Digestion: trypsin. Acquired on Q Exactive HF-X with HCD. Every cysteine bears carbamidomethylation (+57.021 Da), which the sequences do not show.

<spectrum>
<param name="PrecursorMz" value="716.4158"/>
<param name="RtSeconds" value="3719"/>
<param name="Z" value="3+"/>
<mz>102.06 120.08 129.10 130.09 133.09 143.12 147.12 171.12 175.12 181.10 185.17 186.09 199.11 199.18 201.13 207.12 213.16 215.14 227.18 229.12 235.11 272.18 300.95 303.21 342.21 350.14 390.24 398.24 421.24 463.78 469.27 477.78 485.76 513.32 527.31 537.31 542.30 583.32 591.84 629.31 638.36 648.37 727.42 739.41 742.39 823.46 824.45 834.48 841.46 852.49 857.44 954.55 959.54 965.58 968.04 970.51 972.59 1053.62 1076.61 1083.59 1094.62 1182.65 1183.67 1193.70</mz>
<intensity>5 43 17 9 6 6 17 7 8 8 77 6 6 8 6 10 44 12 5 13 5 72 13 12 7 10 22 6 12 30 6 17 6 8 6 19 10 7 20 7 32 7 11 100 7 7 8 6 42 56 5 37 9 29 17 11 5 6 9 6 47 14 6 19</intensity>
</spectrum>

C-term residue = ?
K, that is, lysine.

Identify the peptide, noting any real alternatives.
1) LVGQSNKNIVELLTTFSGVK - 0.99

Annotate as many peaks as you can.
m/z 147.12: y1
m/z 303.21: y3
m/z 390.24: y4
m/z 537.31: y5
m/z 638.36: y6
m/z 739.41: y7
m/z 852.49: y8
m/z 965.58: y9
m/z 1094.62: y10
m/z 1193.70: y11
m/z 968.04: y18++
m/z 213.16: b2
m/z 398.24: b4
m/z 727.42: b7
m/z 841.46: b8
m/z 421.24: b8++
m/z 954.55: b9
m/z 477.78: b9++
m/z 1053.62: b10
m/z 527.31: b10++
m/z 591.84: b11++
m/z 648.37: b12++
m/z 129.10: y1-H2O
m/z 130.09: y1-NH3
m/z 834.48: y8-H2O
m/z 1076.61: y10-H2O
m/z 959.54: y18-NH3++
m/z 823.46: b8-H2O
m/z 824.45: b8-NH3
m/z 469.27: b9-NH3++
m/z 583.32: b11-NH3++
m/z 185.17: a2
m/z 186.09: int GQ
m/z 199.18: int LL-CO
m/z 201.13: int VE-CO
m/z 207.12: int FS-CO
m/z 215.14: int LT
m/z 227.18: int LL
m/z 229.12: int VE
m/z 235.11: int FS
m/z 342.21: int IVE
m/z 102.06: imm E
m/z 120.08: imm F